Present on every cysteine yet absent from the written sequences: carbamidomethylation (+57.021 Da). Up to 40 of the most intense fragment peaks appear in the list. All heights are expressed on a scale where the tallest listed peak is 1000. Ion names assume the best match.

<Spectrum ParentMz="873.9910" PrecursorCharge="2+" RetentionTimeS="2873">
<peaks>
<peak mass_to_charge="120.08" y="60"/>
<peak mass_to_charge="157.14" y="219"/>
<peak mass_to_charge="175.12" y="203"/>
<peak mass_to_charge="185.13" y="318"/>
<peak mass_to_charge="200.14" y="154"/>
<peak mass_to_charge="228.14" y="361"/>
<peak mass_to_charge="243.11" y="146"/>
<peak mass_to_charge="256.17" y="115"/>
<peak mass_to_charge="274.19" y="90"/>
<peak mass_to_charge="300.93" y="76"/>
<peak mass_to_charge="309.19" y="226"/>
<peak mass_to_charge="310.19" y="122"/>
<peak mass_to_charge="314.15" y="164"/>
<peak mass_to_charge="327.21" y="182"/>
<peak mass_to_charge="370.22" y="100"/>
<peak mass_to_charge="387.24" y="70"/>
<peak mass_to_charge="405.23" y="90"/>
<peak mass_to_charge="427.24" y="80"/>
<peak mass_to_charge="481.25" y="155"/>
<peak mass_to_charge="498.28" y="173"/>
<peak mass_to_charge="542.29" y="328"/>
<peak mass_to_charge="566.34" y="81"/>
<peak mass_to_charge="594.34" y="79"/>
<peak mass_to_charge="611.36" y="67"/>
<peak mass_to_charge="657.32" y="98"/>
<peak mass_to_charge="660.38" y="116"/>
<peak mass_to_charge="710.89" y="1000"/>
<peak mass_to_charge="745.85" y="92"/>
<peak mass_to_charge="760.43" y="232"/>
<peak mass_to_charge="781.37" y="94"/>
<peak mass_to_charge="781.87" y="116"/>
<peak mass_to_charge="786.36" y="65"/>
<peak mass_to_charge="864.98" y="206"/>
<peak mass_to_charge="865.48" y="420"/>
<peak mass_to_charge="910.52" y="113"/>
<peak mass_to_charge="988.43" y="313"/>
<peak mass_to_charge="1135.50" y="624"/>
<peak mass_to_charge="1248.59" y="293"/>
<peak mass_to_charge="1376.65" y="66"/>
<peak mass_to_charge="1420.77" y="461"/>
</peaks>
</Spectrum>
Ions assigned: 175.12 (y1+); 660.38 (y6+); 910.52 (y8+); 1420.77 (y13+); 710.89 (y13++); 760.43 (y14++); 228.14 (b2+); 327.21 (b3+); 200.14 (a2+); 864.98 (precursor-H2O++); 865.48 (precursor-NH3++); 157.14 (int(LA-CO)); 185.13 (int(LA)); 256.17 (int(LAA))
Proposed sequence: QVVPGDQLHLAAEITR (90%)
Modifications: none; Chemical formula: C76H127N23O24; Theoretical neutral mass: 1745.9424 Da; Explained intensity: 51%; Cleavages seen: 5 of 15; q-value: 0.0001; Species: Brochothrix thermosphacta; Neutral mass: 1745.967 Da; Residues whose order the peaks leave open: Q1-V2, P4-L8, H9-L10, A11-T15

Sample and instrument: Sample conditions: material: bacterial cells; medium: meat simulation medium; time: exponential growth phase. Enzymatic digestion was performed using trypsin. Spectra were acquired by HCD fragmentation; the instrument was Q Exactive HF-X.